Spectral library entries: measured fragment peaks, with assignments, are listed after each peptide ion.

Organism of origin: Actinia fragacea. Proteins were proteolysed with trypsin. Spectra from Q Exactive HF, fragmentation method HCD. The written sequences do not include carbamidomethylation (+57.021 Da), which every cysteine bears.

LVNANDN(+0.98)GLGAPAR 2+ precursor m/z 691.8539
101.071 5
110.072 7
120.081 5
129.103 21
130.087 4
133.043 5
136.076 6
141.066 6
147.113 4
158.093 21 y_1-NH3
169.098 4 internal-AP
173.129 8
175.119 24 y_1
185.165 83 a_2
186.088 24 internal-NA
187.144 3
199.108 4
201.124 5
210.938 8
213.160 41 b_2
214.119 13 internal-VN
215.139 4
227.103 10
244.130 8
244.165 4
255.147 4
272.172 100
283.104 4
284.124 3
285.156 5 internal-VNA
300.130 4 internal-NAN
313.151 4
326.183 11 y_3-NH3
327.203 32 b_3
328.150 6
343.210 50 y_3
398.130 4
398.239 7 b_4
414.246 11 y_4
415.157 4 internal-NAND
460.193 6
471.267 44 y_5
477.201 9
478.204 21
521.279 4
584.350 13 y_6
600.332 3
641.373 59 y_7
649.289 4
675.271 3
710.397 8
711.391 3
738.386 6
739.375 3 y_8-NH3
756.399 51 y_8
871.427 28 y_9
968.444 6 y_10-NH3
984.486 4
985.470 43 y_10
1056.508 23 y_11
1153.522 11 y_12-NH3
1170.551 45 y_12
1181.520 4
1280.585 6
Probability: 0.99

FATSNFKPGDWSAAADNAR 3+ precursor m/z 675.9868
101.072 7
102.056 9
104.053 10
110.072 6
115.087 6 internal-AA-CO
120.081 100 F immonium
129.103 43
130.065 17
133.044 9
136.076 19
143.082 7 internal-AA
143.118 7
147.113 14
150.059 17
159.092 20 W immonium
171.113 22
173.129 22
175.119 23 y_1
185.093 6
185.165 30
187.108 6
191.118 39 a_2
197.129 7
201.124 17
202.083 9 internal-SN
213.088 6
213.160 22
215.139 11
218.061 7
219.113 42 b_2
221.095 11
228.135 6
229.119 7
232.112 6
242.150 14
243.135 8
258.146 7
270.109 7 internal-PGD
276.135 7
276.172 9 internal-FK
303.131 8 internal-TSN
331.145 7
360.199 17 y_3
475.227 13 y_4
545.741 8
546.267 21 y_5
617.300 32 y_6
647.330 6
659.354 8
679.827 8 y_13²⁺
688.337 21 y_7
775.367 22 y_8
794.396 12
890.357 14
904.425 7 y_17²⁺
940.440 11
961.442 9 y_9
962.406 10
1010.470 19
1019.450 6
1139.513 32
1230.547 56 y_12
1236.531 6
1237.532 8
Probability: 0.99